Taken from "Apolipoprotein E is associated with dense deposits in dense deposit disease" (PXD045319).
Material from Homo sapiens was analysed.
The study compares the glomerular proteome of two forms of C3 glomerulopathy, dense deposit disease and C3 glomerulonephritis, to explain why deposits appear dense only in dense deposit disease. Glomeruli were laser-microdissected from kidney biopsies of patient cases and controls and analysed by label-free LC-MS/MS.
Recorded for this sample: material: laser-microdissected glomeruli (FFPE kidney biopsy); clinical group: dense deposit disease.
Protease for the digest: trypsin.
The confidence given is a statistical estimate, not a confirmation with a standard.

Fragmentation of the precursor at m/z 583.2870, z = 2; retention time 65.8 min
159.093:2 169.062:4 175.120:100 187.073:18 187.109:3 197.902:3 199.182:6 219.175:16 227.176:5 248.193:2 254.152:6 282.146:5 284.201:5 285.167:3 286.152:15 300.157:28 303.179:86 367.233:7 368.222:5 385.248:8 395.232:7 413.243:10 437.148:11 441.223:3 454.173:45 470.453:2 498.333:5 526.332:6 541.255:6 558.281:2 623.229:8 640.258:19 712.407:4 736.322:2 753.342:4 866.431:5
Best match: EGLLLWC[Trioxidation]QR
Confidence in the match: 90%
Modifications: trioxidation on C7; Molecular formula: C50H80N14O16S; Error: -0.3 ppm; Matched intensity: 88%; Bonds covered: 7 of 8; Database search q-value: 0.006; Order not fixed by the main ion series: E1-G2
Assigned peaks:
159.093 2 immonium W
169.062 4 b2-H2O
175.120 100 y1
187.073 18 b2
187.109 3 ?
197.902 3 ?
199.182 6 internal LL-CO
219.175 16 ?
227.176 5 internal LL
248.193 2 ?
254.152 6 ?
282.146 5 b3-H2O
284.201 5 internal GLL
285.167 3 y2-H2O
286.152 15 y2-NH3
300.157 28 b3
303.179 86 y2
367.233 7 ?
368.222 5 ?
385.248 8 a4
395.232 7 b4-H2O
413.243 10 b4
437.148 11 y3-NH3
441.223 3 ?
454.173 45 y3
470.453 2 ?
498.333 5 a5
526.332 6 b5
541.255 6 ?
558.281 2 ?
623.229 8 y4-NH3
640.258 19 y4
712.407 4 b6
736.322 2 y5-NH3
753.342 4 y5
866.431 5 y6